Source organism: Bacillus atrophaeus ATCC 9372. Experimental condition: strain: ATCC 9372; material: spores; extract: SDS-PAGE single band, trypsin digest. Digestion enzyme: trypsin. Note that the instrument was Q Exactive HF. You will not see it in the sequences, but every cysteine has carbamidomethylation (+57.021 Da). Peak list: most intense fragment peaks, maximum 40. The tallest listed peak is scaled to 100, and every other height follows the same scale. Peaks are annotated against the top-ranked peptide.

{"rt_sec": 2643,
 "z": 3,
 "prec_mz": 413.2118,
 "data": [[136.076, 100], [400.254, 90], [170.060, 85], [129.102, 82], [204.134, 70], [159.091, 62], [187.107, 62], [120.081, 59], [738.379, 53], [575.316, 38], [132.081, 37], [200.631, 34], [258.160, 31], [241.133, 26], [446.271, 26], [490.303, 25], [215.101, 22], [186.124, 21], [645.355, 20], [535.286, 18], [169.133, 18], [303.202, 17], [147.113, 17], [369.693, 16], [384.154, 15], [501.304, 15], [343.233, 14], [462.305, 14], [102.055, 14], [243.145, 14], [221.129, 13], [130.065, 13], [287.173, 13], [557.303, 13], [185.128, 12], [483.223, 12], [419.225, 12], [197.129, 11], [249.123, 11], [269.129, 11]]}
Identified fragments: 147.113 = y1, 204.134 = y2, 446.271 = y4, 575.316 = y5, 738.379 = y6, 369.693 = y6^2, 419.225 = y7^2, 129.102 = y1-H2O, 186.124 = y2-H2O, 187.107 = y2-NH3, 557.303 = y5-H2O, 258.160 = a2, 215.101 = internal-VD, 243.145 = internal-NK, 102.055 = imm E, 136.076 = imm Y, 159.091 = imm W
Top candidate: WVDVYENKGK
Reliability: 99%
Close rivals: none in contention
Modified residues: none; Elemental formula: C57H84N14O17; Monoisotopic mass: 1236.6139 Da; Bonds covered: 6 of 9; Species: Bacillus atrophaeus; Observed mass: 1236.614 Da; Order taken from the database: W1-D3, N7-K8
Likely co-fragmented peptide: KITFTGSTPVGK, 3+, precursor 412.57. Ions: 303.202 = y3, 343.233 = b3, 400.254 = y4, 490.303 = b4, 501.304 = y5, 645.355 = y7